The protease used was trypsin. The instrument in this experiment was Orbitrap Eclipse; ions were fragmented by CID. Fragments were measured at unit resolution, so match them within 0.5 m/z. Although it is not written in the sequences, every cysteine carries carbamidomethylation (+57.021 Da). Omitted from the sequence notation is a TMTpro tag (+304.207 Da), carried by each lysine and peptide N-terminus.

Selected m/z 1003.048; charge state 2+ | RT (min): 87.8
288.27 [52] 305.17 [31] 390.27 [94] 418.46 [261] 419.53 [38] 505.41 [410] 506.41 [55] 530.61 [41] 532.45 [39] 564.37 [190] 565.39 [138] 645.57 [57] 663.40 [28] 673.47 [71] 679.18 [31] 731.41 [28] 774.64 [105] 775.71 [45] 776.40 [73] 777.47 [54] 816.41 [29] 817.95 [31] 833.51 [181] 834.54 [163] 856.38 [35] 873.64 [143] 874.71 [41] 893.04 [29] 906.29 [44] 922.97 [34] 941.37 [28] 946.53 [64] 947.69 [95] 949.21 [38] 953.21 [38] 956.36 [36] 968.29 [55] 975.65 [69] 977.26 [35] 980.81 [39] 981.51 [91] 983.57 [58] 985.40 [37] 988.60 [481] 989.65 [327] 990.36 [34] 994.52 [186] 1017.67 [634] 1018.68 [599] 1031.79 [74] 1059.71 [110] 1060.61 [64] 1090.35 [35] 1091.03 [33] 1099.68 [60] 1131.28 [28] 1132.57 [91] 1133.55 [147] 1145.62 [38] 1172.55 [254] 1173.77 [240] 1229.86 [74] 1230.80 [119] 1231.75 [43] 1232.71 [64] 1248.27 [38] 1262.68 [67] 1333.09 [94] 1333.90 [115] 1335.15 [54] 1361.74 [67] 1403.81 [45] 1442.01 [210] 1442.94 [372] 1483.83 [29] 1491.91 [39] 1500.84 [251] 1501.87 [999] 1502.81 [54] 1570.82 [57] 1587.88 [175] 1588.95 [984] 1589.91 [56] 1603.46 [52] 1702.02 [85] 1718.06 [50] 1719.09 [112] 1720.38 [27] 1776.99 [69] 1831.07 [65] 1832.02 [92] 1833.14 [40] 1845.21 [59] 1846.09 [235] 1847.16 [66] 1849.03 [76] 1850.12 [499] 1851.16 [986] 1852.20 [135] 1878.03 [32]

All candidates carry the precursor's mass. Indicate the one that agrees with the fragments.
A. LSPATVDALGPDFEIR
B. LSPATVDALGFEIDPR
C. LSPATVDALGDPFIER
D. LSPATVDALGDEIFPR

LSPATVDALGPDFEIR, listed as A.

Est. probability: 0.99
Identified fragments:
  288.27 y2+
  390.27 a1+
  418.46 b1+
  419.53 b1+ isotope
  505.41 b2+
  506.41 b2+ isotope
  564.37 y4+
  645.57 a4+
  673.47 b4+
  774.64 b5+
  775.71 b5+ isotope
  776.40 y6+
  816.41 y7-NH3+
  833.51 y7+
  873.64 b6+
  874.71 b6+ isotope
  946.53 y8+
  988.60 b7+
  989.65 b7+ isotope
  1017.67 y9+
  1059.71 b8+
  1060.61 b8+ isotope
  1132.57 y10+
  1229.86 b10+
  1403.81 y13+
  1442.01 b12+
  1483.83 y14-NH3+
  1500.84 y14+
  1587.88 y15+
  1588.95 b13+
  1589.91 b13+ isotope
  1718.06 b14+
  1831.07 b15+